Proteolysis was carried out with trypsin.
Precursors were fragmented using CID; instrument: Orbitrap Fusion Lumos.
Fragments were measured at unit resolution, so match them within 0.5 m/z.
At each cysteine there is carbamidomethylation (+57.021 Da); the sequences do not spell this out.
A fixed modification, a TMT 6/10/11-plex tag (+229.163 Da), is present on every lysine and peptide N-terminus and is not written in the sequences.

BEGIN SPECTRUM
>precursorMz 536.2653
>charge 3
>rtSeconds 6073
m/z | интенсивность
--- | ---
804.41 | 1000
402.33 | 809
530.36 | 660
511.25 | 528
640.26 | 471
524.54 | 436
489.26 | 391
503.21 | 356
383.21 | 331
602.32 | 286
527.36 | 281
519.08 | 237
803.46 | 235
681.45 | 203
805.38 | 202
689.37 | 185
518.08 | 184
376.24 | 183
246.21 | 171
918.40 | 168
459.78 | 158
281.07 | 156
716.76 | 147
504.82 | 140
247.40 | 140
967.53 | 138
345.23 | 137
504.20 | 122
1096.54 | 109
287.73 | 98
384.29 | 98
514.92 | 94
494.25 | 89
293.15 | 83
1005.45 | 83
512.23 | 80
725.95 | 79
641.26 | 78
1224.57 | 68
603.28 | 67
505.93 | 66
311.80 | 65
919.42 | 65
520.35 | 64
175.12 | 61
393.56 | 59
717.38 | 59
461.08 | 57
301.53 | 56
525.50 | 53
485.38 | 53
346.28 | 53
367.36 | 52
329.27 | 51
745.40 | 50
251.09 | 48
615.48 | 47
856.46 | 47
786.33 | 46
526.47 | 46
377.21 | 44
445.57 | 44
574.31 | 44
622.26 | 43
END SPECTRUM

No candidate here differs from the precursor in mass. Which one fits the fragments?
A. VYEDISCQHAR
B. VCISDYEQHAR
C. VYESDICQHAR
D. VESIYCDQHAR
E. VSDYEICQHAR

B (VCISDYEQHAR). Matching the b and y ions to the spectrum gives 10 for A, 21 for B, 10 for C, 12 for D and 10 for E.

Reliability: 0.99
Peak assignments: 175.12 y1, 246.21 y2, 383.21 y3, 511.25 y4, 803.46 y6, 402.33 y6++, 918.40 y7, 459.78 y7++, 1005.45 y8, 503.21 y8++, 329.27 b1, 489.26 b2, 602.32 b3, 689.37 b4, 345.23 b4++, 804.41 b5, 967.53 b6, 1096.54 b7, 1224.57 b8, 681.45 b9++, 716.76 b10++, 622.26 y5-H2O, 311.80 y5-H2O++, 574.31 a3, 494.25 y4-NH3 or y8-H2O++, 640.26 y5 or y10++, 530.36 prec-H2O+++, 384.29 y3 isotope, 512.23 y4 isotope, 603.28 b3 isotope, 805.38 b5 isotope, 919.42 y7 isotope